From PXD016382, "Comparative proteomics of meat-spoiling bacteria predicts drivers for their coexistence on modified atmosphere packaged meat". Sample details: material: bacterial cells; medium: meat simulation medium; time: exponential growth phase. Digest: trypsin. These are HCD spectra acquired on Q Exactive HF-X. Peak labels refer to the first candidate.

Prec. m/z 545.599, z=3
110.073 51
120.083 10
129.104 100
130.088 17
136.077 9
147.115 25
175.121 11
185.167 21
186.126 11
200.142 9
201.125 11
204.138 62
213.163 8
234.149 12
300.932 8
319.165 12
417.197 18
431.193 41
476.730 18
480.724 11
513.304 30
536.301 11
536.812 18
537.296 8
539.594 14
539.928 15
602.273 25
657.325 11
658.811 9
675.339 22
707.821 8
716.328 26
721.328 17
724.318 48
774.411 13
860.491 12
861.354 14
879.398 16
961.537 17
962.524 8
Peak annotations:
147.115: y1
204.138: y2
319.165: y3
675.339: y6
774.411: y7
724.318: b6
431.193: b7++
480.724: b8++
602.273: b10++
658.811: b11++
716.328: b12++
129.104: y1-H2O
130.088: y1-NH3
186.126: y2-H2O
657.325: y6-H2O
707.821: b12-NH3++
539.594: prec-H2O+++
539.928: prec-NH3+++
110.073: immonium H
136.077: immonium Y
Ranking:
1. RYMGTDHVENIDGK, probability 0.99
PTMs: none
Chemical formula: C68H107N21O24S
Share of listed intensity explained: 66%
Cleavages seen: 7 of 13
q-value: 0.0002
Protein: Chaperone protein DnaK (dnaK, A0A1D2KP24)
Residues: 69-82